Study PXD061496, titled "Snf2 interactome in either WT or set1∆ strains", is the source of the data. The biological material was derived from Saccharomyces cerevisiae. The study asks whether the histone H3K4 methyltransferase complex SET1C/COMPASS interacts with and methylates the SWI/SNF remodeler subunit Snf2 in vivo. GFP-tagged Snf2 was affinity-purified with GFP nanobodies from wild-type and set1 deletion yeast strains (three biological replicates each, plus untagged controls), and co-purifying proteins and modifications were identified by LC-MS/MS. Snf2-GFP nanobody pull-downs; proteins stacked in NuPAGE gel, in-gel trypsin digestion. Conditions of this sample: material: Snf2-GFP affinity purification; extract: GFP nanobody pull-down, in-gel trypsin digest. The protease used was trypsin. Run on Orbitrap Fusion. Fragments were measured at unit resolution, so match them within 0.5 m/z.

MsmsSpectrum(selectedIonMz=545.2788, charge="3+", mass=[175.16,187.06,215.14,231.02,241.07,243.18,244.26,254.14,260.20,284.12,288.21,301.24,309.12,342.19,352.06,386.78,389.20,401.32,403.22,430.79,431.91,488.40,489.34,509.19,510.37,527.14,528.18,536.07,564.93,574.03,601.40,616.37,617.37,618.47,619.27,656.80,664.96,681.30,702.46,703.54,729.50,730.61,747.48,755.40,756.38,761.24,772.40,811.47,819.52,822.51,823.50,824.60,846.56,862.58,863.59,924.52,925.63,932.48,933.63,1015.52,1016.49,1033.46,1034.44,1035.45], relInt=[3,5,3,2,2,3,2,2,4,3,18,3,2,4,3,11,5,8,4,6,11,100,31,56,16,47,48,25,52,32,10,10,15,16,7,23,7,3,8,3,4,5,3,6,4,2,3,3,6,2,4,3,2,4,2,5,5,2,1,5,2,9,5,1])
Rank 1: [Carbamidomethyl]-VGSENVEC[Carbamidomethyl]TISILR (confidence 35%); or VGSE[Carbamidomethyl]NVEC[Carbamidomethyl]TISILR (confidence 25%); or VGSENVE[Carbamidomethyl]C[Carbamidomethyl]TISILR (confidence 10%); or something else (confidence 30%)
Annotated peaks (top candidate): 175.16 = y1; 288.21 = y2; 386.78 = b7++; 401.32 = y3; 431.91 = y7++; 488.40 = y4; 489.34 = y4 13C; 527.14 = b5-NH3; 564.93 = b10-H2O++; 574.03 = b10++; 601.40 = y5; 617.37 = b11++; 702.46 = y6; 703.54 = y6 13C; 772.40 = b7; 862.58 = y7; 863.59 = y7 13C; 932.48 = b8; 1033.46 = b9; 1034.44 = b9 13C